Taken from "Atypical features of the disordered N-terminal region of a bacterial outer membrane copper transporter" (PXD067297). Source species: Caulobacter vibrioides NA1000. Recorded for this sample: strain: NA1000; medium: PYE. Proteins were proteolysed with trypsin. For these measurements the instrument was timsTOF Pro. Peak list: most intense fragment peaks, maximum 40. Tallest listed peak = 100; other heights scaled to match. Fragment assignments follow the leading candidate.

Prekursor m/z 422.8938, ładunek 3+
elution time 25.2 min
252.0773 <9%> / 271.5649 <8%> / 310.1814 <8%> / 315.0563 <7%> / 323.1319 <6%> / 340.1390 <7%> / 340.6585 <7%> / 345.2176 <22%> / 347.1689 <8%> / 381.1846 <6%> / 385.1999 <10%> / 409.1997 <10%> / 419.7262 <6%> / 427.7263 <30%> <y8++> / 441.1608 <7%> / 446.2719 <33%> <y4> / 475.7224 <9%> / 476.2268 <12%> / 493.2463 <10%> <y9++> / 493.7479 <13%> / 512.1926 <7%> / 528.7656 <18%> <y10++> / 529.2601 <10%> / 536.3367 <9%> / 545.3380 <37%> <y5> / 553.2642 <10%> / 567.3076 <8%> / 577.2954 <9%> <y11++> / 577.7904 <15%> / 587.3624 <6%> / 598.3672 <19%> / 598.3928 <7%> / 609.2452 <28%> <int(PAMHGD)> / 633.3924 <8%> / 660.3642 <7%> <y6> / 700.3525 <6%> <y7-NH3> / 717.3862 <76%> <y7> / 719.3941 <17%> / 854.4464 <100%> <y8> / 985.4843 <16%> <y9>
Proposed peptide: IPAMHGDVTGLR [50%]; alternatively LPAMHGDVTGLR [50%]
The sequence fits with Ile and with Leu.